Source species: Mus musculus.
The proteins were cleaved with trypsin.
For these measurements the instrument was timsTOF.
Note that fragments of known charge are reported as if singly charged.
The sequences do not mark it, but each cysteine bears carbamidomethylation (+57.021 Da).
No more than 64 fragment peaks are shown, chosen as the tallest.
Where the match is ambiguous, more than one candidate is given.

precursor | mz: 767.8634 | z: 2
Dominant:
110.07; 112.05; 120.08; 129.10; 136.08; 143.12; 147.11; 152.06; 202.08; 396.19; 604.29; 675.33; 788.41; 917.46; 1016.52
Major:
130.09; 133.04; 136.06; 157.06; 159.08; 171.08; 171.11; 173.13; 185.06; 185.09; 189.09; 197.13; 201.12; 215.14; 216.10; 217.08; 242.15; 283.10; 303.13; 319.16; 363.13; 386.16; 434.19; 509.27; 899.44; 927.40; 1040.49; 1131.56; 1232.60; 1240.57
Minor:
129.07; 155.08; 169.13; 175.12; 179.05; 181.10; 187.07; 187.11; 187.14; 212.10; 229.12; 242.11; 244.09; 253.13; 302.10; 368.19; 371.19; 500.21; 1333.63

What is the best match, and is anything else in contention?
  SNTTDVELAGLDGDK	0.99

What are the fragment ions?
129.10  y_1-H2O
130.09  y_1-NH3
147.11  y_1
185.06  b_2-NH3
202.08  b_2
242.15  int LAG
303.13  b_3
319.16  y_3
371.19  int ELAG
386.16  b_4-H2O
434.19  y_4
604.29  y_6
675.33  y_7
788.41  y_8
899.44  y_9-H2O
917.46  y_9
1016.52  y_10
1131.56  y_11
1232.60  y_12

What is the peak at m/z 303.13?
m/z 303.13 is due to b_3, that is, the first 3 residues (SNT), charge 1+.